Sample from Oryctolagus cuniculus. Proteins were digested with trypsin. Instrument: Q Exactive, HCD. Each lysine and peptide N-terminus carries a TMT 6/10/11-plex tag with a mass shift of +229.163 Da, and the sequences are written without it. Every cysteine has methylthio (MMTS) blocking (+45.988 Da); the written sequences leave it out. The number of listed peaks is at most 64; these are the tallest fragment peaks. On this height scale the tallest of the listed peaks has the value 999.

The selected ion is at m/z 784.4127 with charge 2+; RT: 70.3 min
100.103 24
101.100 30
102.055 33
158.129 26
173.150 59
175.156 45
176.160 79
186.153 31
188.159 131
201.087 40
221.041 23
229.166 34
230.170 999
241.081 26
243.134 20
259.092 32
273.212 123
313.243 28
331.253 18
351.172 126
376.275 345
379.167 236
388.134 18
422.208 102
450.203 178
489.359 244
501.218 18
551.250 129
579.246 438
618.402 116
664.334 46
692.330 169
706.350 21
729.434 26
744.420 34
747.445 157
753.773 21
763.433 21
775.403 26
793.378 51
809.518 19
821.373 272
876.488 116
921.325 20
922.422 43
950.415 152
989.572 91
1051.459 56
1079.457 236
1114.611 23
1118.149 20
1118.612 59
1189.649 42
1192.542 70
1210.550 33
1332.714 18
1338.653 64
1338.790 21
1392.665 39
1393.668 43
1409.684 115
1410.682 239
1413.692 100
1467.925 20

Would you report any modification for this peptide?
Modifications to report: none.

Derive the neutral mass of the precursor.
First m/z − 1.00728, then × 2: 1566.811 Da.

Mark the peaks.
imm(E)	102.055
int. AE	201.087
intact tag	230.170
int. EE-18	241.081
int. EL	243.134
int. EE	259.092
a1	351.172
y1	376.275
b1	379.167
int. EEE	388.134
a2	422.208
b2	450.203
y2	489.359
int. ELEE	501.218
a3	551.250
b3	579.246
y3	618.402
a4	664.334
b4	692.330
y4-18	729.434
y4	747.445
prec-18^2+	775.403
a5	793.378
b5	821.373
y5	876.488
a6	922.422
b6	950.415
y6	989.572
a7	1051.459
b7	1079.457
y7	1118.612
y8	1189.649
b8	1192.542

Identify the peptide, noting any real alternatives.
CAELEEELK, high, 99%

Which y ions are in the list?
y1, y2, y3, y4, y5, y6, y7 and y8.

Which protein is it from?
Tropomyosin alpha-1 chain (TPM1, P58772), residues 190 to 198.

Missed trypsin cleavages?
No site was missed.

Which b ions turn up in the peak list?
b1, b2, b3, b4, b5, b6, b7 and b8.